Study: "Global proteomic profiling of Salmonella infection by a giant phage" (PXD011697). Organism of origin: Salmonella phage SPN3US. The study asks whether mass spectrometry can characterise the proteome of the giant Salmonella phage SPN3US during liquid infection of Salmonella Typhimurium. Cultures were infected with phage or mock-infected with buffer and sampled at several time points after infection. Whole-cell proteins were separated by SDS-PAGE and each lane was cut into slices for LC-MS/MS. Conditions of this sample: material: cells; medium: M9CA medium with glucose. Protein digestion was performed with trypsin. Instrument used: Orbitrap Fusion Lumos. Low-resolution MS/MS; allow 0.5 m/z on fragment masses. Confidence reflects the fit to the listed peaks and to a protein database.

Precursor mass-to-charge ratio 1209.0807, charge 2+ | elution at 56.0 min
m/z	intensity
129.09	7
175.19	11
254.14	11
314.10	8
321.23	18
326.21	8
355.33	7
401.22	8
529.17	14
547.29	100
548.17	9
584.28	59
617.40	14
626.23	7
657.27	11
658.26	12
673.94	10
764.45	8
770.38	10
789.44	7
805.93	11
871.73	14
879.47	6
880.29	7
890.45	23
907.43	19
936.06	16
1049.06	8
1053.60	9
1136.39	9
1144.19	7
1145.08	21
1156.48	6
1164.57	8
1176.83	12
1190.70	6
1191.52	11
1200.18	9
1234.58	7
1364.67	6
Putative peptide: RPTNDWHGSLSLYTNQPESSK (very strong, 99%)
Mods: none | Formula: C104H157N31O36 | Mass error: +2.5 ppm | Explained intensity: 69% | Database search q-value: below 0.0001 | Measured neutral mass: 2416.147 Da | Stretches of unproven order: R1-P2, N4-D5, G8-L10, N15-Q16, P17-E18, S19-K21
Annotated peaks: 321.23 = y3 +SSK, 547.29 = y5 +PE, 789.44 = y7 +NQ, 1053.60 = y9 +YT, 254.14 = b2 +RP, 355.33 = b3 +T, 584.28 = b5 +ND, 770.38 = b6 +W, 907.43 = b7 +H, 1164.57 = b10 +GSL, 626.23 = b11(2+) +S, 1364.67 = b12 +L, 764.45 = b13(2+) +Y, 936.06 = b16(2+) +TNQ, 1049.06 = b18(2+) +PE, 657.27 = y6-H2O, 658.26 = y6-NH3, 1234.58 = b11-NH3, 805.93 = b14-H2O(2+), 879.47 = a7, 890.45 = y8 or b7-NH3, 1200.18 = parent-H2O(2+), 548.17 = y5 isotope